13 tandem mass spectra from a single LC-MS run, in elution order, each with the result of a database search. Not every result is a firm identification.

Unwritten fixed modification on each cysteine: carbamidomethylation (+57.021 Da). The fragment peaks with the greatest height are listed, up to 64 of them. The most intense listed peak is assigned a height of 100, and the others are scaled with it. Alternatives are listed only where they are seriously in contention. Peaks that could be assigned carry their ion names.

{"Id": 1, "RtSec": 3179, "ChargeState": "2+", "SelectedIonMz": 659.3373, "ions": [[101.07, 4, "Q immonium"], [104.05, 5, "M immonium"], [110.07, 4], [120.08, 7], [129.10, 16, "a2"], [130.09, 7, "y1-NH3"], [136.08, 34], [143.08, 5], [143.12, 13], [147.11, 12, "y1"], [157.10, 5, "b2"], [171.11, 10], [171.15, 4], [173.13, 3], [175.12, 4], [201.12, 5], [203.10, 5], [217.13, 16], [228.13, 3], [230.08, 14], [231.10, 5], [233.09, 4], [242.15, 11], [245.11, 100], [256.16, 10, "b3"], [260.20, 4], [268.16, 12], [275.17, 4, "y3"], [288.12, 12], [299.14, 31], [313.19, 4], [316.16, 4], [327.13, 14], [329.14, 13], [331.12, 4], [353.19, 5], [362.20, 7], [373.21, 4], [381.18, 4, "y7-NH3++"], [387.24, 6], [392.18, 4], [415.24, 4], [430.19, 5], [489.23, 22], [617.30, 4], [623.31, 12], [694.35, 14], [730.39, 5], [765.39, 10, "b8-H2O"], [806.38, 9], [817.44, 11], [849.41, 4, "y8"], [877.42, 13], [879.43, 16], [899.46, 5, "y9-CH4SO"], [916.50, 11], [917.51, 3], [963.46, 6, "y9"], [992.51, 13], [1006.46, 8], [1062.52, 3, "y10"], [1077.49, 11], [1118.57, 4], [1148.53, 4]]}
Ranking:
1. GVVVNAQDM[Oxidation]LAGK (low)

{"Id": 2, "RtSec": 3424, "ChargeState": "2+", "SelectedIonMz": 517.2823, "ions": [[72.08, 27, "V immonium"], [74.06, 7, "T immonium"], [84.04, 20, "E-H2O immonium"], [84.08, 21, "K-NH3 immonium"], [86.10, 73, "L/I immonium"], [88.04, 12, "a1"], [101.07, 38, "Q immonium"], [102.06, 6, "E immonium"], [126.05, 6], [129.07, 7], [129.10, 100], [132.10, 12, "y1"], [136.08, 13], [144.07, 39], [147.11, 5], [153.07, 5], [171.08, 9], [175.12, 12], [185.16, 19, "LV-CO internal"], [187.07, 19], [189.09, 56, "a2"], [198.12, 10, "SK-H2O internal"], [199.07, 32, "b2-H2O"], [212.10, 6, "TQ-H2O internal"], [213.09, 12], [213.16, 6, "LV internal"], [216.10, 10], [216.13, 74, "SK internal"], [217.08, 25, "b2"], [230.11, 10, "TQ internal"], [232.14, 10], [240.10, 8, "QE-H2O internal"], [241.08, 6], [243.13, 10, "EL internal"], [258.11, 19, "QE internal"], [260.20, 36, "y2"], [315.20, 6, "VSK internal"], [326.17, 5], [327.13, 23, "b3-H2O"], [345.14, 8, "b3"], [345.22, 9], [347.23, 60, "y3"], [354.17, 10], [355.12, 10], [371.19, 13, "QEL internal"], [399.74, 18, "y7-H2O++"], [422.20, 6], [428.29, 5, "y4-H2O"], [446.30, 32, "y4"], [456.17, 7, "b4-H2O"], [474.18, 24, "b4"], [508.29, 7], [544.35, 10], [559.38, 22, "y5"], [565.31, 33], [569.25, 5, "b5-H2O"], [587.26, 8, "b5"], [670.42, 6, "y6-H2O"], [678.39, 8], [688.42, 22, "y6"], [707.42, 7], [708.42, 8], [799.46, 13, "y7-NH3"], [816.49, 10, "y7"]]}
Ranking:
1. DTQELVSKL selected as M+1 (high)
Mods: none
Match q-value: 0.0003
Organism: Segatella baroniae

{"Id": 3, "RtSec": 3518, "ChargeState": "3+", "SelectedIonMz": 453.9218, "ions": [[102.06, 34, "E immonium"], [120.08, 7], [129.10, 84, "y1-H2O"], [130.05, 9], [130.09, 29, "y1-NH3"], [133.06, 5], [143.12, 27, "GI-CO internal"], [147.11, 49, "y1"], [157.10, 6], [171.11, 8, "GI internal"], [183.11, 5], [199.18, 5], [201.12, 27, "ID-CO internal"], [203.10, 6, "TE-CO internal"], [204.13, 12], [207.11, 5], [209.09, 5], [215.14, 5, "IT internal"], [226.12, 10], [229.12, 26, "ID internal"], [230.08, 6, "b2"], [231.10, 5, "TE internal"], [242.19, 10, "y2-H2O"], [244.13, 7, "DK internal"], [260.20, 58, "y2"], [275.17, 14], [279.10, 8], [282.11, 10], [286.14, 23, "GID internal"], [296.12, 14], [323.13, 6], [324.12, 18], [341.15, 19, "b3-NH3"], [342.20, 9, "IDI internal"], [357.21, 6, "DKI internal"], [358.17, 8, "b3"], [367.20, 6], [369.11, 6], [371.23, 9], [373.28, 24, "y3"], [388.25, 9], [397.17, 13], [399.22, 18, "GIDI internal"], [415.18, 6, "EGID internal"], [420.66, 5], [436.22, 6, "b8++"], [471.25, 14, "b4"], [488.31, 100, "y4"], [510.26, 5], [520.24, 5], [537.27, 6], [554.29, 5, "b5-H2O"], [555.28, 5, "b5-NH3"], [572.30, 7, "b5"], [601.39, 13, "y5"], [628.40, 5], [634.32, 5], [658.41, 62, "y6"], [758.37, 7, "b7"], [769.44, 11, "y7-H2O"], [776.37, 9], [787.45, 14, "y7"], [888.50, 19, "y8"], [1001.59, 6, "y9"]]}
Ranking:
1. NDKITEGIDILK selected as M+1 (high)
Mods: none
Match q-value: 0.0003
Organism: Segatella baroniae

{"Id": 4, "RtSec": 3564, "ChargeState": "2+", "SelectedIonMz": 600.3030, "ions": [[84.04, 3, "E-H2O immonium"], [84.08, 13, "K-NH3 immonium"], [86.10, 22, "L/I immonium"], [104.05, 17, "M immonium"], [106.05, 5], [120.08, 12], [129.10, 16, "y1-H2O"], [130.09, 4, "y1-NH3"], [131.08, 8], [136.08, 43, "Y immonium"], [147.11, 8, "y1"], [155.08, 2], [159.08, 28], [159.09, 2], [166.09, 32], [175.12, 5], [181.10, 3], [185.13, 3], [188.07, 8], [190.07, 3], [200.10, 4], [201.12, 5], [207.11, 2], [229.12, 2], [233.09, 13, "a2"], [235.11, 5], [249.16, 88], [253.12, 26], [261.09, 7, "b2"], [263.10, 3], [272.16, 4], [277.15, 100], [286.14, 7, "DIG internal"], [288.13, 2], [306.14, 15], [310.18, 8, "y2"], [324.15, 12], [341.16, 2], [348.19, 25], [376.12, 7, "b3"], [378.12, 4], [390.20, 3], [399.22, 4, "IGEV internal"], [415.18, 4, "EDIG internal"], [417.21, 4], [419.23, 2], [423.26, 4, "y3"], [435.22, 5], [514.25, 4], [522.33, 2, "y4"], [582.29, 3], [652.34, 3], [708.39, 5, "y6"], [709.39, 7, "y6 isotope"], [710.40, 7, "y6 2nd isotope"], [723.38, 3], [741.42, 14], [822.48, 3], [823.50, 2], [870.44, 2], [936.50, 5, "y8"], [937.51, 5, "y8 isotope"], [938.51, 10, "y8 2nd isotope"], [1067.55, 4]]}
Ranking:
1. MEDIGEVIYK selected as M+3 (fairly high)
Mods: none
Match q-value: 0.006
Organism: Segatella baroniae

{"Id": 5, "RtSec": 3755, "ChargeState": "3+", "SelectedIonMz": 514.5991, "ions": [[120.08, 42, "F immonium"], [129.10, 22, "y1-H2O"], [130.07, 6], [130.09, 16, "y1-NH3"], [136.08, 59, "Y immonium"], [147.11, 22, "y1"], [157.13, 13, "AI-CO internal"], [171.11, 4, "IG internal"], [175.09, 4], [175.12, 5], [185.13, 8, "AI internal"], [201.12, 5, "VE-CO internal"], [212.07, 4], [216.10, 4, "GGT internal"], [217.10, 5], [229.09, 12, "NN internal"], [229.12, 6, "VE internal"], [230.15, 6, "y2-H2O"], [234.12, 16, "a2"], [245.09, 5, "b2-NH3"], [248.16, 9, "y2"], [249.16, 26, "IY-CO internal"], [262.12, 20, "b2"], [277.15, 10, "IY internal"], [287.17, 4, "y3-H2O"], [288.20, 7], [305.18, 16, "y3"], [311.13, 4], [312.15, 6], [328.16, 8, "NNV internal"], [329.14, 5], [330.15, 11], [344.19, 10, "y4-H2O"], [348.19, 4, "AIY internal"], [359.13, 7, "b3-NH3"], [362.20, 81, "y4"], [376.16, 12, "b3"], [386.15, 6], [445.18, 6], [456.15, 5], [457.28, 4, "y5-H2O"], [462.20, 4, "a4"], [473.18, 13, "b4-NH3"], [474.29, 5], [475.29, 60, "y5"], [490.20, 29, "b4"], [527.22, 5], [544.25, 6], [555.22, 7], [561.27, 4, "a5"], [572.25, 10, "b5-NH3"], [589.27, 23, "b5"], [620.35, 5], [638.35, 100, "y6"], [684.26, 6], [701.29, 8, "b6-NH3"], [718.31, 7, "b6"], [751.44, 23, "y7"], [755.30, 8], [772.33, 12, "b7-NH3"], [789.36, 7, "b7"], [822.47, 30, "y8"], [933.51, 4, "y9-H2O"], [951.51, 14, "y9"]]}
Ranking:
1. NFNNVEAIYIGGTK selected as M+2 (high)
Mods: none
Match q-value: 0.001
Organism: Segatella baroniae

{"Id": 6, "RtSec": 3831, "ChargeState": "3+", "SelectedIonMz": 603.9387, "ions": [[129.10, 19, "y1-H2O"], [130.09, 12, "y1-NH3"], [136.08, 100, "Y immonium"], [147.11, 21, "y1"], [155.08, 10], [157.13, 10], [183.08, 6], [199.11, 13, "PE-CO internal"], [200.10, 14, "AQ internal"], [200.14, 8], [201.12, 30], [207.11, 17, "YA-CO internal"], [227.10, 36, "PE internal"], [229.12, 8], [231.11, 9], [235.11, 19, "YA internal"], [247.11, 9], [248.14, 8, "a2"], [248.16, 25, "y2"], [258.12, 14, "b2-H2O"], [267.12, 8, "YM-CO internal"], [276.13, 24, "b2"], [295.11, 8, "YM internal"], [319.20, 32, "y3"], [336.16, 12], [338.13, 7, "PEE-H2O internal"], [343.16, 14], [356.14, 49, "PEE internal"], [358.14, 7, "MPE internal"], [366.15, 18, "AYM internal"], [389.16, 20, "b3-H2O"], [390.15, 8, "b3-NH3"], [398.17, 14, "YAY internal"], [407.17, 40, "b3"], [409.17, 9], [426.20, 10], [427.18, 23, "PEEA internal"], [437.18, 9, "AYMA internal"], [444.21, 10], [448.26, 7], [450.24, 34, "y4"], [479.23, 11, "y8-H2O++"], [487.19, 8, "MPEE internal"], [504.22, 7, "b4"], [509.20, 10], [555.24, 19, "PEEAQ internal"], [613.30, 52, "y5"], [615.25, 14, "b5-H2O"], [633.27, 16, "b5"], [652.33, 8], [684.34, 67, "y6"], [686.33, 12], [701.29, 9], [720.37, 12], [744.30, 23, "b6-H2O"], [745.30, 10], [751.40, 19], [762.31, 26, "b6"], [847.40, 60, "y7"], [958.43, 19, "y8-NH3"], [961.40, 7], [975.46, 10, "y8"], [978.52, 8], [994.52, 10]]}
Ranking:
1. QFMPEEAQYAYMATK selected as M+2 (high)
Mods: none
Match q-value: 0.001
Organism: Segatella baroniae

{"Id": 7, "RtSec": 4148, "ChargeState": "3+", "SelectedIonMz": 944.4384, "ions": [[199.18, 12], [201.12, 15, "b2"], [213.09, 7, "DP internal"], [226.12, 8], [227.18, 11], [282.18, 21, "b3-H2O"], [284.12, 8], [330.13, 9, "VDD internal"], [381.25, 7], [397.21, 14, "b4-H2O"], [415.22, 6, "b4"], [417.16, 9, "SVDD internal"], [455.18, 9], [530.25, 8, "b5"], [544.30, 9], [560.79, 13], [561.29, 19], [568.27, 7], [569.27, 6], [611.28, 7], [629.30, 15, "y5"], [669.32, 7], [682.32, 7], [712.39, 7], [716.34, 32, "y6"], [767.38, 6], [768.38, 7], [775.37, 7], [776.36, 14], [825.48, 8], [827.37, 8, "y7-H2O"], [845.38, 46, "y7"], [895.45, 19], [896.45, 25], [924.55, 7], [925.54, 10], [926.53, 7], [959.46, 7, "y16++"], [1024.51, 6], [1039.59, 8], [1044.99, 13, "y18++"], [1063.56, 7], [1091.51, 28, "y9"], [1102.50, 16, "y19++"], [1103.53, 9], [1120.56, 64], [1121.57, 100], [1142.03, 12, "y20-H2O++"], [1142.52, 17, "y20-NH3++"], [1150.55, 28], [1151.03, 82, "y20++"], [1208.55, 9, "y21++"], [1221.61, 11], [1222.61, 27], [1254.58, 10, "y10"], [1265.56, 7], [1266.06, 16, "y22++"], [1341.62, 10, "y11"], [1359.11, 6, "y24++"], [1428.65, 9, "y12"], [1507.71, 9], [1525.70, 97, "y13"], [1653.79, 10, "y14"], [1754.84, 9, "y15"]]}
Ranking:
1. LSVDDPN[Deamidated]GNYTKPSSYFVESGSYFR selected as M+1 (fairly high)
Mods: deamidation on N7
Organism: Segatella baroniae

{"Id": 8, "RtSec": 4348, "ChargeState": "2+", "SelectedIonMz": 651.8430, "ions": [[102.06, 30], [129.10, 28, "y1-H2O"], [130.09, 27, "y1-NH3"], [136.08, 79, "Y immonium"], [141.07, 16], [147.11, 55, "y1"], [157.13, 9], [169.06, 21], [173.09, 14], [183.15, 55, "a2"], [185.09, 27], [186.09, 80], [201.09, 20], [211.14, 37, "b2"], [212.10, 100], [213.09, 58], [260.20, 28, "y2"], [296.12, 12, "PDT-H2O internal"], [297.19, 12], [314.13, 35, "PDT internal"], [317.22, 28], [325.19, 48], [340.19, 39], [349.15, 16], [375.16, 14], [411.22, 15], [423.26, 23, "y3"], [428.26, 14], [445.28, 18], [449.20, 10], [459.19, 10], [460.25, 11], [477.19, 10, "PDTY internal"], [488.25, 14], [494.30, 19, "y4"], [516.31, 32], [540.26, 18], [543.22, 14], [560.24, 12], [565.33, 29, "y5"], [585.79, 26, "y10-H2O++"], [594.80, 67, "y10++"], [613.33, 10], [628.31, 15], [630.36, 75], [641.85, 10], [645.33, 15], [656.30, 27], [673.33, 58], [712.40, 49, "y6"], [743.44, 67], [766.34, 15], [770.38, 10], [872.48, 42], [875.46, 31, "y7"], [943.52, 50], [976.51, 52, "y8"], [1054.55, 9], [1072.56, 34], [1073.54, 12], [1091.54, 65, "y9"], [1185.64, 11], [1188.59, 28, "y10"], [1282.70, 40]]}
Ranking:
1. IPDTYFAAYLK selected as M+1 (high)
Mods: none
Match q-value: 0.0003
Organism: Segatella baroniae

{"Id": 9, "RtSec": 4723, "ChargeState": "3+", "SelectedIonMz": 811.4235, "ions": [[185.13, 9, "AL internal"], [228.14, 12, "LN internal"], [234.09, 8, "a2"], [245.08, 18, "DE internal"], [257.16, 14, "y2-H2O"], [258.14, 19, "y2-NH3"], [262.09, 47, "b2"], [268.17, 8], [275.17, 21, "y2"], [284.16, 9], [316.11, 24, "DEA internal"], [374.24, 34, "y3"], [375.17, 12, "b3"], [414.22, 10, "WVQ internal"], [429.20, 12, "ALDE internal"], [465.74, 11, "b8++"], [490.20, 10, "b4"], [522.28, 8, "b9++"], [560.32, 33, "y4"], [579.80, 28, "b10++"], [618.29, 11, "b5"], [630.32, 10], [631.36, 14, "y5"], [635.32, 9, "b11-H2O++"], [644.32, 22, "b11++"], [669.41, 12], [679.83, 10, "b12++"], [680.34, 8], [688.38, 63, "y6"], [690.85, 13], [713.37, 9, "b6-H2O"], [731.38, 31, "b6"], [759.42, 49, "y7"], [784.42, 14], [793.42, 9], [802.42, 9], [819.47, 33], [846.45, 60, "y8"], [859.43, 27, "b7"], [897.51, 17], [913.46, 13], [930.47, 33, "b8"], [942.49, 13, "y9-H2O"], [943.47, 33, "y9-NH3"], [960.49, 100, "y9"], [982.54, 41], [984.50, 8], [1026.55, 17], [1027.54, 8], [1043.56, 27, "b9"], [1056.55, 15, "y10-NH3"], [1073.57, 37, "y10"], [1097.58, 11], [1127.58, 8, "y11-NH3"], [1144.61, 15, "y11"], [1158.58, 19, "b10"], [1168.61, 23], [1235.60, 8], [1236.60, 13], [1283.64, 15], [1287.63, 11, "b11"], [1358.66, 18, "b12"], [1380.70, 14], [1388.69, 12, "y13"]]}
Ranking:
1. TCIDKIQALDEALNSAGAWVQK selected as M+1 (fairly high)
Mods: only the fixed ones
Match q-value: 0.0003
Organism: Segatella baroniae

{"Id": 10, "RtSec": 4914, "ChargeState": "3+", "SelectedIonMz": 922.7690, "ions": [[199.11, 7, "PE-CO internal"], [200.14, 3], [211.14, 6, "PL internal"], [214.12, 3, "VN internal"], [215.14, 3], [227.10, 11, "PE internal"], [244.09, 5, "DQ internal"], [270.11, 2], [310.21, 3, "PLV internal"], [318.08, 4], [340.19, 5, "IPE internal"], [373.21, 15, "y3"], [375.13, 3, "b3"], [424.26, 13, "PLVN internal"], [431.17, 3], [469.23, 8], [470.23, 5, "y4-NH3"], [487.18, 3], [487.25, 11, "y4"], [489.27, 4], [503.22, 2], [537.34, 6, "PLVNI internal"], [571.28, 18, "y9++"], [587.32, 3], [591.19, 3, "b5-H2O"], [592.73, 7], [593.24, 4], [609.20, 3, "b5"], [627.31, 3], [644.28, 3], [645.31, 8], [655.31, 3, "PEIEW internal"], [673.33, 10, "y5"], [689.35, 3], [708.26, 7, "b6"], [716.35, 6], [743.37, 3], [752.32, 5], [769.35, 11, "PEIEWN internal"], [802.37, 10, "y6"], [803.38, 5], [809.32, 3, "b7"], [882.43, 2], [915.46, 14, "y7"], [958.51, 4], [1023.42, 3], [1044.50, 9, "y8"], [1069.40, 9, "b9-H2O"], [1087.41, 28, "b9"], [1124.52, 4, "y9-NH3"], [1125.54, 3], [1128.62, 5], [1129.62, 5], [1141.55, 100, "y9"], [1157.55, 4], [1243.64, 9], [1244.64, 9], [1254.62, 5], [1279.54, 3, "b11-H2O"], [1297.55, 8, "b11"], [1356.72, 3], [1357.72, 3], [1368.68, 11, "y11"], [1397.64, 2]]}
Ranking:
1. MDQSM[Oxidation]VTDYPLVNIPEIEWNPEK selected as M+2 (fairly high)
2. M[Oxidation]DQSMVTDYPLVNIPEIEWNPEK selected as M+2 (very low)
The peaks do not settle the modification site.
Mods: oxidation on M5
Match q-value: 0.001
Organism: Segatella baroniae

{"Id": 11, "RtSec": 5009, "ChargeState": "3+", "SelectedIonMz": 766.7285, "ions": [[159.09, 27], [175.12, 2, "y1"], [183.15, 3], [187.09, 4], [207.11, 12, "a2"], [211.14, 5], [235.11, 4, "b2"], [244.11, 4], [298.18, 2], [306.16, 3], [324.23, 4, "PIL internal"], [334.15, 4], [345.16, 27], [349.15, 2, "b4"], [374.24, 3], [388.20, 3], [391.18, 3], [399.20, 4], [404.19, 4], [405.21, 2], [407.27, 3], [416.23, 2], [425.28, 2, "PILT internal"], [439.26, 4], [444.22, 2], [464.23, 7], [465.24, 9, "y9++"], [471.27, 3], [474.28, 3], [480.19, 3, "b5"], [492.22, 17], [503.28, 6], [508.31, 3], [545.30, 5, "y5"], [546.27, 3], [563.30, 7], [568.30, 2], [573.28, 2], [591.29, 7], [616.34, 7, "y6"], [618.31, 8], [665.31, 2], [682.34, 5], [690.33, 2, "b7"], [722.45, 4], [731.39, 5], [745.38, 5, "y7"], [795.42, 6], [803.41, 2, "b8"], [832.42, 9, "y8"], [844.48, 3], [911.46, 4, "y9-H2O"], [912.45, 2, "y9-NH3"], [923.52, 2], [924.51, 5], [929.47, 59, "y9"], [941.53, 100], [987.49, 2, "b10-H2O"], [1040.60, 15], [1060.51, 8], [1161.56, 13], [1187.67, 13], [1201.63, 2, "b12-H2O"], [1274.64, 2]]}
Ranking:
1. SFGGMPILTTITM[Oxidation]PSEAAGIER selected as M+3 (medium)
2. SFGGM[Oxidation]PILTTITMPSEAAGIER selected as M+3 (very low)
3. SFGGMP[Oxidation]ILTTITMPSEAAGIER selected as M+3 (very low)
The peaks do not settle the modification site.
Organism: Segatella baroniae

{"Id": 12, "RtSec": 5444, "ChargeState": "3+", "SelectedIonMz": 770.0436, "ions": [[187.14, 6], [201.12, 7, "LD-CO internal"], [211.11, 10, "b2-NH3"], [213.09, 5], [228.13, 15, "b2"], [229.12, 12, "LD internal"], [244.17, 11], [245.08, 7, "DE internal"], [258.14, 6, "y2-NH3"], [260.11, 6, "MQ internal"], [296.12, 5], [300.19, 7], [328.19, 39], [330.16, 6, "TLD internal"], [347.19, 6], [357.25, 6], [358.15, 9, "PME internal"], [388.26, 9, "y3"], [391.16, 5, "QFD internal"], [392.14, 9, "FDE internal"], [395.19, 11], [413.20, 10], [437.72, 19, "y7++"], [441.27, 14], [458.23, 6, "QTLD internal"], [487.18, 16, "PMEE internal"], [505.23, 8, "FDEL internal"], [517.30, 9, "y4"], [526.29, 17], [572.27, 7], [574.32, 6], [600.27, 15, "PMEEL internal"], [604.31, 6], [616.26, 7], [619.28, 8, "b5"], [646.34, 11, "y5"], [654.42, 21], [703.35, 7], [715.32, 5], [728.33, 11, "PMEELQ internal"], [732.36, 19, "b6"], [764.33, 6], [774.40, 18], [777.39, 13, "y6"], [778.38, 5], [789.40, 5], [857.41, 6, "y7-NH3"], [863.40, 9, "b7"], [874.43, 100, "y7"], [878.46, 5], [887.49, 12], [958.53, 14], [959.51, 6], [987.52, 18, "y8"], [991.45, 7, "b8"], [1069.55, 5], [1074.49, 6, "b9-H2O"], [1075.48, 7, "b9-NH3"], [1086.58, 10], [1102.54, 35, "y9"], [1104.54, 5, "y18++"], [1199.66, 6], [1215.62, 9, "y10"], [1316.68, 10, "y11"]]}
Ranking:
1. VQFDELMQTLDLPMEELQK selected as M+1 (high)
Mods: none
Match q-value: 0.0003
Organism: Segatella baroniae

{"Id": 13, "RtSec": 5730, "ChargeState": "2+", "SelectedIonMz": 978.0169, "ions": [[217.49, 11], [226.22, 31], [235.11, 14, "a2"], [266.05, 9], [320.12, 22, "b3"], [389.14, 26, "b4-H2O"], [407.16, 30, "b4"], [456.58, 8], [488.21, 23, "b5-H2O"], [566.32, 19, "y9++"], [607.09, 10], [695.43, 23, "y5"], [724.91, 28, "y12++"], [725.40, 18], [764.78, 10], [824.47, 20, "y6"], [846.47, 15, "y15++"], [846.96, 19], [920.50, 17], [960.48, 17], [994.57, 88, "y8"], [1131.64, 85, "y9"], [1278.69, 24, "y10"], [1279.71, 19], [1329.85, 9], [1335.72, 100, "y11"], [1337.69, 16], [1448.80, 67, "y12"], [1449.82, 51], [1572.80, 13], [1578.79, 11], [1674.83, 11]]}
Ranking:
1. DFGSVLGFHGLEFILFR selected as M+1 (high)
Mods: none
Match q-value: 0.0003
Organism: Segatella baroniae

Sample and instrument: Organism: Segatella baroniae B14. Sample details: strain: B14; material: cells; medium: M2-B. The digesting enzyme was trypsin. Fragmentation: HCD; instrument: Q Exactive HF.